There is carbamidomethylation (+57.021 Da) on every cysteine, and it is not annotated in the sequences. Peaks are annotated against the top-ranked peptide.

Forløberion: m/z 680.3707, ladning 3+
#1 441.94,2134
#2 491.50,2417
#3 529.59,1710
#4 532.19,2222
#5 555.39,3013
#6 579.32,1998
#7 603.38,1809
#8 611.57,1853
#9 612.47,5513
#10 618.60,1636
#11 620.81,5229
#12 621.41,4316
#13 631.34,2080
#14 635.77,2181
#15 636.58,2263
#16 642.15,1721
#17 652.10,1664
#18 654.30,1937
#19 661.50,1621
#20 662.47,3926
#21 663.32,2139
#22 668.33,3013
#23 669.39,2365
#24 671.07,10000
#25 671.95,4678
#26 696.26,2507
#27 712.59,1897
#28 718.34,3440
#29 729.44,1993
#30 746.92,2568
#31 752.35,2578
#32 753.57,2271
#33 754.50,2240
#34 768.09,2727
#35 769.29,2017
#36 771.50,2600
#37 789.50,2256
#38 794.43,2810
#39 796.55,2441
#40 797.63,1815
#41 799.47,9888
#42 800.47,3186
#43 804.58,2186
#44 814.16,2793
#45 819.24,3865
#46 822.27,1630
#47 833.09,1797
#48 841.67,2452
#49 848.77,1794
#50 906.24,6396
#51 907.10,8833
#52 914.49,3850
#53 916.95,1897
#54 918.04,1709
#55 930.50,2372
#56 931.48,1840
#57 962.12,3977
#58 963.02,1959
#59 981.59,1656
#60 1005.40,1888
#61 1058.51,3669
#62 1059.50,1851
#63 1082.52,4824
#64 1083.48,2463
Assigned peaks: 603.38 (y5), 799.47 (y7 +PV), 930.50 (y8 +M), 1058.51 (y9 +Q), 579.32 (y10^2 +V), 635.77 (y11^2 +L), 841.67 (y15^2), 441.94 (b8^2), 981.59 (b9 +V), 491.50 (b9^2), 555.39 (b10^2 +Q), 620.81 (b11^2 +M), 819.24 (b15^2), 752.35 (b7-17), 800.47 (y7+i), 1059.50 (y9+i)
Call: DNKSPVQLVQMPVVTVER - very high, 99%
Monoisotopic mass: 2038.0881 Da | Precursor error: +1.1 ppm | Cleavages seen: 8 of 17 | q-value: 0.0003 | Residues the ladder does not order: D1-K3, S4-Q7, P12-V13, V14-T15, V16-R18

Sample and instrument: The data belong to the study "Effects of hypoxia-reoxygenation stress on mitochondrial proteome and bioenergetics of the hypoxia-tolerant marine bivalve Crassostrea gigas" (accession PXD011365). Sample: Magallana gigas. Gill mitochondria isolated; total proteins separated by 1D PAGE and in-gel trypsin digested (LTQ Orbitrap Classic), or phosphoproteins enriched with Pro-Q Diamond, short 1D PAGE cleanup, in-gel digestion, StageTips; C18 nanoLC, data-dependent CID MS/MS on LTQ Orbitrap Velos. Experimental condition: material: gill mitochondria; extract: phosphoprotein-enriched mitochondrial proteins. The digest was prepared with trypsin. MS2 resolution: low (0.5 m/z tolerance).